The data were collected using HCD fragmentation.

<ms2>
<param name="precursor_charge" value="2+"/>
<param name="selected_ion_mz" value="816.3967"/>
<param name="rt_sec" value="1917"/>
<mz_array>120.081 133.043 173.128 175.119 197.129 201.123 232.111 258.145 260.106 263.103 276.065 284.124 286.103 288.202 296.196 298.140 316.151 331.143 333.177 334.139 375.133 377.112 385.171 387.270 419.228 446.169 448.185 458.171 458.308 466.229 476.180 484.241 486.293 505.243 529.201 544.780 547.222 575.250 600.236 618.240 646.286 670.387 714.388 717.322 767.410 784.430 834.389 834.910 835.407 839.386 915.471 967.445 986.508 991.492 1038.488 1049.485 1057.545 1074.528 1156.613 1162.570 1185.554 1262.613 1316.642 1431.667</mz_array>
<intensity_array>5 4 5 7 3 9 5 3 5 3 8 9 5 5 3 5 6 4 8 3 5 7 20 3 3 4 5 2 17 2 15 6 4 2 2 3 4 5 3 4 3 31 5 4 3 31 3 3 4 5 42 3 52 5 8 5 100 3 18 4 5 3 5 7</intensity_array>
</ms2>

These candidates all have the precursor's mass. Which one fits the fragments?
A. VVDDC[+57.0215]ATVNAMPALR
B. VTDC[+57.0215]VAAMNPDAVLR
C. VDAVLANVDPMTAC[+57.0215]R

VTDC[+57.0215]VAAMNPDAVLR, choice B. b and y ions with a match: 3 for A, 18 for B and 1 for C.

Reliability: 0.99
Fragment ions: C(cam) immonium 133.043, a2 173.128, y1 175.119, b2 201.123, internal C[+57.0215]V-CO 232.111, internal C[+57.0215]V 260.106, internal DC[+57.0215] 276.065, internal PDA 284.124, y2 288.202, b3-H2O 298.140, b3 316.151, internal C[+57.0215]VA 331.143, internal DC[+57.0215]V 375.133, internal TDC[+57.0215] 377.112, y3 387.270, internal DC[+57.0215]VA 446.169, a4 448.185, b4-H2O 458.171, y4 458.308, b4 476.180, b5 575.250, b6 646.286, y6 670.387, b7 717.322, y7-NH3 767.410, y7 784.430, y8 915.471, y9 986.508, y10 1057.545, y11 1156.613, y12 1316.642, y13 1431.667